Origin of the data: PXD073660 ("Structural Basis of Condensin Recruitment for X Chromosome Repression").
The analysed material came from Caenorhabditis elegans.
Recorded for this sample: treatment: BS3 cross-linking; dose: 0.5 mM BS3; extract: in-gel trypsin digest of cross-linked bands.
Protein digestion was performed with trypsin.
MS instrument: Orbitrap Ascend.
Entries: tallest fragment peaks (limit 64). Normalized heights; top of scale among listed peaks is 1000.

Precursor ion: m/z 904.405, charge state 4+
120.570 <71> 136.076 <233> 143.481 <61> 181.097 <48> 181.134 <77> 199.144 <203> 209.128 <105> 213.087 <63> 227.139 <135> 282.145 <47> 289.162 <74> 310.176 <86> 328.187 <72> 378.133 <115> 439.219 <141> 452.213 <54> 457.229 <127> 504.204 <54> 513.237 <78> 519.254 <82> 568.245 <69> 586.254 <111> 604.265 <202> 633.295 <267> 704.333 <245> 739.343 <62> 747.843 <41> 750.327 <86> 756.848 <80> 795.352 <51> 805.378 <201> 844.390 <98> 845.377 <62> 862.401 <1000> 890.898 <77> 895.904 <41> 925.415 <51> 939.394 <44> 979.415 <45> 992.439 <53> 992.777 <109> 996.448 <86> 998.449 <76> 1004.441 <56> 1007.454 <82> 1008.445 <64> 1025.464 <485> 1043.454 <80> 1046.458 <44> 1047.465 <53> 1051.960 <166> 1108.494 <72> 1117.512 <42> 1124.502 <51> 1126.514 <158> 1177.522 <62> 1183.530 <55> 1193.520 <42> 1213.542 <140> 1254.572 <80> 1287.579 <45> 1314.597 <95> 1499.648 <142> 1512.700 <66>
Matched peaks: {"289.162": "y2", "519.254": "y4", "633.295": "y5", "704.333": "y6", "805.378": "y7", "862.401": "y8", "1025.464": "y9", "513.237": "y9++", "1126.514": "y10", "1213.542": "y11", "1314.597": "y12", "1512.700": "y14", "756.848": "y14++", "1183.530": "y21++", "1254.572": "y23++", "1004.441": "y27+++", "227.139": "b2", "328.187": "b3", "457.229": "b4", "604.265": "b5", "979.415": "b8", "1051.960": "b18++", "844.390": "y8-H2O", "845.377": "y8-NH3", "1007.454": "y9-H2O", "1008.445": "y9-NH3", "1108.494": "y10-H2O", "747.843": "y14-H2O++", "1117.512": "y20-NH3++", "209.128": "b2-H2O", "310.176": "b3-H2O", "439.219": "b4-H2O", "586.254": "b5-H2O", "1043.454": "b18-NH3++", "199.144": "a2", "213.087": "internal PD", "378.133": "internal TEM[+15.9949]", "136.076": "immonium Y"}
Top candidate: [+42.0106]-ALTEM[+15.9949]PDYQAADERPNNQPTTSTYGTANTENR
Conf.: 0.85
Not ruled out: something else [0.15]
Monoisotopic mass: 3613.5863 Da
Explained intensity: 77%
Bonds covered: 18 of 31
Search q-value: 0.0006
Species: Caenorhabditis elegans
Measured neutral mass: 3613.591 Da
Residues whose order the peaks leave open: A1-L2, P6-Y8, D12-Q18, P19-T20, T29-E30, N31-R32